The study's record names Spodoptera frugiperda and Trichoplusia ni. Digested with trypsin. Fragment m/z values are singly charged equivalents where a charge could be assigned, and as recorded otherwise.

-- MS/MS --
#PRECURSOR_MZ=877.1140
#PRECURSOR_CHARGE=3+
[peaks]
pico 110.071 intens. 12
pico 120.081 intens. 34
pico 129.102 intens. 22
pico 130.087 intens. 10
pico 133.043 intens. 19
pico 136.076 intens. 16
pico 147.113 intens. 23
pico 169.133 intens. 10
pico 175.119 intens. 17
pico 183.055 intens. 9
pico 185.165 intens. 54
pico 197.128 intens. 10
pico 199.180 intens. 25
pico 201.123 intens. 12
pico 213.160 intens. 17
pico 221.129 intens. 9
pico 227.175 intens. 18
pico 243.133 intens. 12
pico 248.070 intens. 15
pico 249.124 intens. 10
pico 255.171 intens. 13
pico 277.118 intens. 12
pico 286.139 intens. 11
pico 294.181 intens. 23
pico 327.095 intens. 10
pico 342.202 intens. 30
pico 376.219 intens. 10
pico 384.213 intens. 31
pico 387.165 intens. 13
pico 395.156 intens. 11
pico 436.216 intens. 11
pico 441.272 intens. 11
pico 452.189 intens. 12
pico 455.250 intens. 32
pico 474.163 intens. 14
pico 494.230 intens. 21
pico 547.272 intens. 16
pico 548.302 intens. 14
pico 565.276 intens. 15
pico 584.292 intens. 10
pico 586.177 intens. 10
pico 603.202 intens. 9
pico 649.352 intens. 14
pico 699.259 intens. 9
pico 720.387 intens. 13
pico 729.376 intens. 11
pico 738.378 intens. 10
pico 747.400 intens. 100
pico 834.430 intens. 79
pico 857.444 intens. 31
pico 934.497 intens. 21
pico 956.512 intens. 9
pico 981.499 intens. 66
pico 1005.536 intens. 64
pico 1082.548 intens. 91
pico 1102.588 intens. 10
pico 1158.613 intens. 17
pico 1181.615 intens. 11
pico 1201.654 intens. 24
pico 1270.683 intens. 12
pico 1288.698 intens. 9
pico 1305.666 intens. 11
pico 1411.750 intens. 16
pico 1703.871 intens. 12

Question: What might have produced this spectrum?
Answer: LLDVLGGHEAPVSC[Carbamidomethyl]VTFSPTLSSSR [0.99]

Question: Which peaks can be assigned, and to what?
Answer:
  747.400 y(7)
  1082.548 y(10)
  834.430 y(8)
  981.499 y(9)
  1005.536 b(10)
  185.165 VL-CO internal
  120.081 immonium F
  342.202 b(3)
  199.180 a(2)
  1201.654 b(12)
  934.497 b(9)
  133.043 immonium C(cam)
  227.175 b(2)
  213.160 VL internal
  175.119 y(1)
  248.070 SC[Carbamidomethyl] internal
  1270.683 b(13)-H2O
  201.123 VT internal
  110.071 immonium H
  286.139 SPT internal
  441.272 b(4)
  1181.615 y(11)
  436.216 y(4)
  249.124 TF internal
  197.128 PV internal
  169.133 PV-CO internal
  1102.588 b(11)
  1288.698 b(13)
  221.129 TF-CO internal

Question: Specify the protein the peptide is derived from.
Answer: Periodic tryptophan protein 2 homolog (LOC118263836, A0A9R0E8Z7, Spodoptera frugiperda), residues 508 to 532; the same sequence is also encoded elsewhere (other genes: 1).

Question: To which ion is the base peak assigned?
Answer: Ion y(7) is the peak at m/z 747.400: the last 7 residues (PTLSSSR), charge 1+.